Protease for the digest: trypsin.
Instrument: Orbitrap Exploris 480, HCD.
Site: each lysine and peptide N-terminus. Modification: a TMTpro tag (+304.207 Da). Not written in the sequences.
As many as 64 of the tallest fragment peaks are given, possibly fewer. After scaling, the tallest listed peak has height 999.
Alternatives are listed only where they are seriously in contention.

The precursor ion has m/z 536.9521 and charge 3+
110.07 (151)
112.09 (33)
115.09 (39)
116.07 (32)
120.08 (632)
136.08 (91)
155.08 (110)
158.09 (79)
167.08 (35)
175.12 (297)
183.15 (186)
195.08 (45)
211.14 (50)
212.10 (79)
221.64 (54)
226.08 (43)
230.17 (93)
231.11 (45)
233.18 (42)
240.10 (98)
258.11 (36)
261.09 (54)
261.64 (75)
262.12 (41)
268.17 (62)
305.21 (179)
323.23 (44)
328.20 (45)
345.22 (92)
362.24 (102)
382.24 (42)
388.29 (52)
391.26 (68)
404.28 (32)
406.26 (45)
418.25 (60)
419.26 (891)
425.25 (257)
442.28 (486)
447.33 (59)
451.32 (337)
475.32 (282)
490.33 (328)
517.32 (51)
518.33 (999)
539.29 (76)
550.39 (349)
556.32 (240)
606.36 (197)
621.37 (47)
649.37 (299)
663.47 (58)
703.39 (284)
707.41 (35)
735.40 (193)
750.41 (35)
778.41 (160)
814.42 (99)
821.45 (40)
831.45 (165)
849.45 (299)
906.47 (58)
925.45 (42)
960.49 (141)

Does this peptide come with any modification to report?
No reportable modification.

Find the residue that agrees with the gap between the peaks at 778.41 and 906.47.
The two peaks differ by 128.06; this matches glutamine (Q), residue mass 128.06.

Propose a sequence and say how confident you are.
NVMEQFNPGLR [99%]

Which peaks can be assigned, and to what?
b2: 518.33
b1: 419.26
immonium F: 120.08
y4: 442.28
a2: 490.33
b3: 649.37
y1: 175.12
y6: 703.39
y4-NH3: 425.25
y5: 556.32
intact tag: 305.21
y7: 831.45
b4: 778.41
y8: 960.49
internal PG: 155.08
y7-NH3: 814.42
internal EQ-H2O: 240.10
y3: 345.22
y1-NH3: 158.09
internal NP: 212.10
y5-NH3: 539.29
a1: 391.26
internal PGL: 268.17
b5: 906.47
internal ME: 261.09
y4^2: 221.64
a3: 621.37
y3-NH3: 328.20
internal FN: 262.12
internal EQ: 258.11
a4: 750.41
immonium R-NH3: 112.09

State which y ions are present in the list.
y1, y3, y4, y5, y6, y7 and y8.